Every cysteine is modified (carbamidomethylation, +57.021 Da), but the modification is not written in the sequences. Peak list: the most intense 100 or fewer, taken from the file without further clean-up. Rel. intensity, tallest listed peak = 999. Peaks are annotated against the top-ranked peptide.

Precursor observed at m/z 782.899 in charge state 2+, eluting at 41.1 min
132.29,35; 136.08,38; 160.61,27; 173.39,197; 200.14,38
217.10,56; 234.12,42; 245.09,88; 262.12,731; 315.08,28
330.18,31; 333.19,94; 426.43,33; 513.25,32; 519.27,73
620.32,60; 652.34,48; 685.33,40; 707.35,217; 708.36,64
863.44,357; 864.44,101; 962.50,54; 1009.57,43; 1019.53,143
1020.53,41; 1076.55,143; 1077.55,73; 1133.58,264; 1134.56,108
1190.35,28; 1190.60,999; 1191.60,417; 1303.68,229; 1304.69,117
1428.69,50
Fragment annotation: 333.19 y2 +WK, 519.27 y3 +W, 620.32 y4 +T, 707.35 y5 +S, 863.44 y7 +GV, 962.50 y8 +V, 1019.53 y9 +G, 1076.55 y10 +G, 1133.58 y11 +G, 1190.60 y12 +G, 1303.68 y13 +I, 652.34 y13(2+), 262.12 b2 +FN, 245.09 b2-17, 685.33 b8-17, 234.12 a2, 708.36 y5 M+1, 864.44 y7 M+1, 1020.53 y9 M+1, 1077.55 y10 M+1, 1191.60 y12 M+1, 1304.69 y13 M+1
Match: FNIGGGGVGVSTWWK 99%
Formula: C74H105N19O19 | Monoisotopic mass: 1563.7834 Da | Explained intensity: 86% | Bond coverage: 11 of 14 | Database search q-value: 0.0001 | Protein match: Endo-beta-1,6-galactanase-like domain-containing protein (FEAC_11980, A0A0D8FXS2) | Precursor neutral mass: 1563.783 Da

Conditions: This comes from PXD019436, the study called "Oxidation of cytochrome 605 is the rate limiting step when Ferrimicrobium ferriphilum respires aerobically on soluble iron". Organism: Ferrimicrobium acidiphilum DSM 19497. Sample details: run type: fraction series; strain: DSM 19497; material: cells; fraction: basic reverse phase fraction 04. Protease for the digest: trypsin. MS2 spectra: HCD, acquired on Orbitrap Fusion.